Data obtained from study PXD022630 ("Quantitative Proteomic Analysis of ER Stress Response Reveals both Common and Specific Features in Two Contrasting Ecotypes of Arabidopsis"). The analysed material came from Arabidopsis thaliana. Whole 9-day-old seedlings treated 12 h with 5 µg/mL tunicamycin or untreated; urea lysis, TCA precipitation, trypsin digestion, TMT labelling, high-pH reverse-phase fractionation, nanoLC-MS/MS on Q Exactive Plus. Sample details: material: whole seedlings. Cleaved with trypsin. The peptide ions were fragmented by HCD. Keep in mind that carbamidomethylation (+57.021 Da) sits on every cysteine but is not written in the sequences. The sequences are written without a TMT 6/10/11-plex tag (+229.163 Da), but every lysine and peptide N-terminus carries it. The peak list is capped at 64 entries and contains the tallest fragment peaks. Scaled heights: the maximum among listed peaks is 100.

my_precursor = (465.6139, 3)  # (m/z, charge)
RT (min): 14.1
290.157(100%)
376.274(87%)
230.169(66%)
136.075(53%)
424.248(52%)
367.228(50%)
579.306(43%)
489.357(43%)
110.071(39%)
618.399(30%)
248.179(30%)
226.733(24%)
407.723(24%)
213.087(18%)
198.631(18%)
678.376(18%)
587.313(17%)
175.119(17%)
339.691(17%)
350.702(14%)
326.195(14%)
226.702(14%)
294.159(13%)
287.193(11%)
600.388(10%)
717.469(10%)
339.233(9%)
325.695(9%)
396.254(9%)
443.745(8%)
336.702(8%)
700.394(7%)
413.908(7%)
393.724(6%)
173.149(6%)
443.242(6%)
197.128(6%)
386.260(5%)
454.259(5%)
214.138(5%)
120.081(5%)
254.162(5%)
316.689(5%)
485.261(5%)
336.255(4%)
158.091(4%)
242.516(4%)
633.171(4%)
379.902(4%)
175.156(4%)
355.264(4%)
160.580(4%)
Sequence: HPDVVEIK, 90%
PTMs: only the fixed ones
Elemental formula: C58[13C]8H109N13[15N]2O17
Calculated mass: 1393.8335 Da
Error: -9.8 ppm
Explained intensity: 55%
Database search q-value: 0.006
Precursor neutral mass: 1393.820 Da
Residues whose order the peaks leave open: P2-D3
Ion assignments: 376.274 -> y1, 489.357 -> y2, 618.399 -> y3, 717.469 -> y4, 367.228 -> b1, 579.306 -> b3, 290.157 -> b3^2, 678.376 -> b4, 339.691 -> b4^2, 600.388 -> y3-H2O, 339.233 -> a1, 213.087 -> int(PD), 110.071 -> immonium H, 230.169 -> intact tag